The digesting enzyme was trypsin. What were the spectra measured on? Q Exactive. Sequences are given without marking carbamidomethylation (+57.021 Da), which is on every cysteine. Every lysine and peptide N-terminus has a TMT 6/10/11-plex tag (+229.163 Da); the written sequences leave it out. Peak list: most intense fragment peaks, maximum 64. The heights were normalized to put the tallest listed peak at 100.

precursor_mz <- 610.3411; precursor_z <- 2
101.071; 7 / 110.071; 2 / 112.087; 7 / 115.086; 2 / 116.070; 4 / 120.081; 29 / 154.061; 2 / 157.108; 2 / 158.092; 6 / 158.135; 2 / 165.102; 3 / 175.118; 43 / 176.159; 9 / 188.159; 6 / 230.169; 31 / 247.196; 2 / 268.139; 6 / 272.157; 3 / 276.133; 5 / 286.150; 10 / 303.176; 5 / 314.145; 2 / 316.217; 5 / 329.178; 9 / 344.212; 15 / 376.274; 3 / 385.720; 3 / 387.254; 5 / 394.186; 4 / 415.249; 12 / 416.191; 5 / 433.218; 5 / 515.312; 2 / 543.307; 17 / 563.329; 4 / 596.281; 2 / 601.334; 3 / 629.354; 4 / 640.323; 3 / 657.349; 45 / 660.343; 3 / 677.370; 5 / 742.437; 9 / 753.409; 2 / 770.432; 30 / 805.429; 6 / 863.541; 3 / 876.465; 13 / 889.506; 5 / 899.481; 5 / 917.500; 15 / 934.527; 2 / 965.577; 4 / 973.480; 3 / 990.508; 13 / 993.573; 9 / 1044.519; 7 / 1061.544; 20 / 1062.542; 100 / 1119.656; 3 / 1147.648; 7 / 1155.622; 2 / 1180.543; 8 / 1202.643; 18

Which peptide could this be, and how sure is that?
NAQNLFQR - 0.99

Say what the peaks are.
175.12 y1 | 303.18 y2 | 563.33 y4 | 677.37 y5 | 805.43 y6 | 876.47 y7 | 344.21 b1 | 415.25 b2 | 543.31 b3 | 657.35 b4 | 770.43 b5 | 917.50 b6 | 157.11 y1-H2O | 158.09 y1-NH3 | 286.15 y2-NH3 | 433.22 y3-NH3 | 660.34 y5-NH3 | 640.32 b4-NH3 | 753.41 b5-NH3 | 316.22 a1 | 387.25 a2 | 515.31 a3 | 629.35 a4 | 742.44 a5 | 889.51 a6 | 601.33 parent-H2O^2 | 276.13 int. FQ | 314.15 int. AQN | 101.07 immonium Q | 112.09 immonium R-NH3 | 120.08 immonium F | 230.17 intact tag

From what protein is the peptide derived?
VWFA domain-containing protein (NEMVEDRAFT_v1g242423, A7S2L7), residues 299 to 306.

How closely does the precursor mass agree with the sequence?
The calculated m/z is 610.3409, so the error is +0.4 ppm.

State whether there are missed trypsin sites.
No.

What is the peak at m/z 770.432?
The ion observed at m/z 770.432 is b5. It represents the first 5 residues (NAQNL), charge 1+.